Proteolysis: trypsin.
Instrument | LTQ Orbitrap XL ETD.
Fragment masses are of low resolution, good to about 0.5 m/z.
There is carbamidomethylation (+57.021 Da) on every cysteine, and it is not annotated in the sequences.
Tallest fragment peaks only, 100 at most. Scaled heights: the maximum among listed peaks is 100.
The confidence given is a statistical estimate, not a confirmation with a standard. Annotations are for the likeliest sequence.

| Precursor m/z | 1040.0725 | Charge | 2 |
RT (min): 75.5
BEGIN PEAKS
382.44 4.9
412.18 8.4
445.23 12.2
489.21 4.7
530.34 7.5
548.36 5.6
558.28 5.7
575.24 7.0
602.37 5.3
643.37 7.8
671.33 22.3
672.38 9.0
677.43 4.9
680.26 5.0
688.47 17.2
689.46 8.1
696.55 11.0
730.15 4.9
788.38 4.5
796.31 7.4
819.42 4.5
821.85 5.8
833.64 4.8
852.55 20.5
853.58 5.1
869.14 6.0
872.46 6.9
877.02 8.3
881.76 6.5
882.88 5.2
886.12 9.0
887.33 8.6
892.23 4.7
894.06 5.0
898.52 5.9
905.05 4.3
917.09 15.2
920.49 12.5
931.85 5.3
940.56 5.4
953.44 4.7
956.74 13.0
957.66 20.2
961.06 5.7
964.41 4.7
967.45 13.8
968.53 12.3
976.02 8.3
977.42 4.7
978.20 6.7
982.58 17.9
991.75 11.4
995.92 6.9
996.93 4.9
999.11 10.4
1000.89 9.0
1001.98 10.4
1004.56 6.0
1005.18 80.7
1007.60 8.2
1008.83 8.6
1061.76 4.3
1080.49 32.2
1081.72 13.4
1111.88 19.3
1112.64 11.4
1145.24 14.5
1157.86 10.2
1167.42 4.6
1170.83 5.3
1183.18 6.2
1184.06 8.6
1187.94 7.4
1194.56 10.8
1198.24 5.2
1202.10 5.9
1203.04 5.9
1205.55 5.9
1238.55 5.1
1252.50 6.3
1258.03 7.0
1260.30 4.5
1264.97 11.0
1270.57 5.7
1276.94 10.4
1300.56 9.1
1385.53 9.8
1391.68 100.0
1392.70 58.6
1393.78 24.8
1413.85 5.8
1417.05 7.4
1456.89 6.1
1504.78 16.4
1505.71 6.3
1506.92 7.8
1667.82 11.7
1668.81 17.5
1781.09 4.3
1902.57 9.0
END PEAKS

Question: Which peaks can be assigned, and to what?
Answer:
  412.18 b4
  558.28 b5-NH3
  575.24 b5
  671.33 b6-NH3
  672.38 b6-NH3 isotope
  688.47 b6
  689.46 b6 isotope
  696.55 y13++
  852.55 y8
  853.58 y8 isotope
  967.45 y9
  982.58 b9-NH3
  1080.49 y10
  1112.64 b10
  1391.68 y13
  1392.70 y13 isotope
  1413.85 b13
  1504.78 y14
  1505.71 y14 isotope
  1667.82 y15
  1781.09 y16

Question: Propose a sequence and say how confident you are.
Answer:
- NALIYLPTLIDADVGTYVK (0.99)

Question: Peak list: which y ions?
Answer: y8, y9, y10, y13, y14, y15 and y16.

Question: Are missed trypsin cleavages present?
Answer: Missed cleavages: none.

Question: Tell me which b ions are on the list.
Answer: b4, b5, b6, b10 and b13.